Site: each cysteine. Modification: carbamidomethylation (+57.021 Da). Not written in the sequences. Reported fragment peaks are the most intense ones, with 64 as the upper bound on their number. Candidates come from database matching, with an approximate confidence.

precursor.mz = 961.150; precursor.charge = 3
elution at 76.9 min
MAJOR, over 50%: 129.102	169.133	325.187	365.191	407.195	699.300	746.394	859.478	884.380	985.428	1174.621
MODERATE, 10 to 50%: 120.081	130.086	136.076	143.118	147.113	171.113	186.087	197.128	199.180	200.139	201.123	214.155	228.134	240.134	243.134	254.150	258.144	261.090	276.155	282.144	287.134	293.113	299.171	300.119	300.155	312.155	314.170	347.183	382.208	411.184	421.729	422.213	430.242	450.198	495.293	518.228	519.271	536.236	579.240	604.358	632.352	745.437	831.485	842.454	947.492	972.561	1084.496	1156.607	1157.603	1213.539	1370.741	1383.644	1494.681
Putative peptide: NIHGPLNLISDPVQGIEVTGQYEMEK (almost certain, 99%)
PTMs: none
Chemical formula: C126H201N33O42S
Bonds covered: 20 of 25
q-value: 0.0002
Stretches of unproven order: N1-I2, S10-D11, P12-V13, G15-I16, G20-Q21
Ion assignments: 129.102 -> y1-H2O | 130.086 -> y1-NH3 | 136.076 -> immonium Y | 143.118 -> int GI-CO | 147.113 -> y1 | 169.133 -> int PV-CO | 171.113 -> int GI | 186.087 -> int QG | 197.128 -> int PV | 200.139 -> a2 | 201.123 -> int IS | 228.134 -> b2 | 243.134 -> int IE | 258.144 -> y2-H2O | 261.090 -> int EM | 276.155 -> y2 | 282.144 -> int GIE-H2O | 287.134 -> int TGQ | 293.113 -> int YE | 299.171 -> int QGI | 300.119 -> int SDP | 300.155 -> int GIE | 312.155 -> int DPV | 325.187 -> int PLN | 347.183 -> b3-H2O | 365.191 -> b3 | 382.208 -> int GPLN | 407.195 -> y3 | 421.729 -> b8-NH3++ | 422.213 -> b4 | 430.242 -> b8++ | 450.198 -> int TGQY | 495.293 -> int PVQGI | 518.228 -> y4-H2O | 519.271 -> b5 | 536.236 -> y4 | 604.358 -> a6 | 632.352 -> b6 | 699.300 -> y5 | 746.394 -> b7 | 831.485 -> a8 | 842.454 -> b8-NH3 | 859.478 -> b8 | 884.380 -> y7 | 972.561 -> b9 | 985.428 -> y8 | 1084.496 -> y9 | 1156.607 -> b11-H2O | 1157.603 -> b11-NH3 | 1174.621 -> b11 | 1213.539 -> y10 | 1370.741 -> b13 | 1383.644 -> y12 | 1494.681 -> y13-NH3

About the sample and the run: Protease used: trypsin. Which instrument? Q Exactive.